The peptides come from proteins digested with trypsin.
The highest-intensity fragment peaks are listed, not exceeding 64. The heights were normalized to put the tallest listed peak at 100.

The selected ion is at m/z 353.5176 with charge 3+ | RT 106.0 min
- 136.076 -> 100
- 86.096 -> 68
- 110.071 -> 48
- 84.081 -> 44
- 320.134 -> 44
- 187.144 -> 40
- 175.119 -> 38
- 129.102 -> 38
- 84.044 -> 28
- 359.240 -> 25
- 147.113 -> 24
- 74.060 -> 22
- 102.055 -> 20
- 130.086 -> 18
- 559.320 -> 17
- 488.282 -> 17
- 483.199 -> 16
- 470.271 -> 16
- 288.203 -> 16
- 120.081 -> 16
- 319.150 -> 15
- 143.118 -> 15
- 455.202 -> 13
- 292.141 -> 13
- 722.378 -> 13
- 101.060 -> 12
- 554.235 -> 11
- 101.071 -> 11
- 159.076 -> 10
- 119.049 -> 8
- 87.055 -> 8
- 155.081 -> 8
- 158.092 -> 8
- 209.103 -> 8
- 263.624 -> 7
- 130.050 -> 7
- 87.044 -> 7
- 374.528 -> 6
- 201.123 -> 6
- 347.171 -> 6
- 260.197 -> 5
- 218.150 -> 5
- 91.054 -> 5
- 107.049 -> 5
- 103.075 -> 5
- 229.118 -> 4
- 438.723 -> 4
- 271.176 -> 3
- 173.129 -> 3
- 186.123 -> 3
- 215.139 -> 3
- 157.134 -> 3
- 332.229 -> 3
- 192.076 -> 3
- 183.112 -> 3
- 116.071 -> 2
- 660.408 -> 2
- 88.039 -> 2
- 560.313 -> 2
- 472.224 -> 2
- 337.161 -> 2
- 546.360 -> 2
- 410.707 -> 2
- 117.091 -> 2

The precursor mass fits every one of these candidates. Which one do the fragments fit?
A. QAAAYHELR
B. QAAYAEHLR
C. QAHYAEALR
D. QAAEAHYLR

Select C (QAHYAEALR). b and y ions that find a matching peak: 2 for A, 2 for B, 7 for C and 2 for D.

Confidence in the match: 0.99
Identified fragments: y1 +R at 175.12 | y2 +L at 288.20 | y3 +A at 359.24 | y4 +E at 488.28 | y5 +A at 559.32 | y6 +Y at 722.38 | b3 +QAH at 337.16 | y1-NH3 at 158.09 | y2-NH3 at 271.18 | y4-H2O at 470.27 | b3-H2O at 319.15 | b3-NH3 at 320.13 | b4-NH3 at 483.20 | b5-NH3 at 554.24 | a1 at 101.07 | internal-AH at 209.10 | Imm-E-H2O at 84.04 | Imm-L/I at 86.10 | Imm-E at 102.06 | Imm-H at 110.07 | Imm-Y at 136.08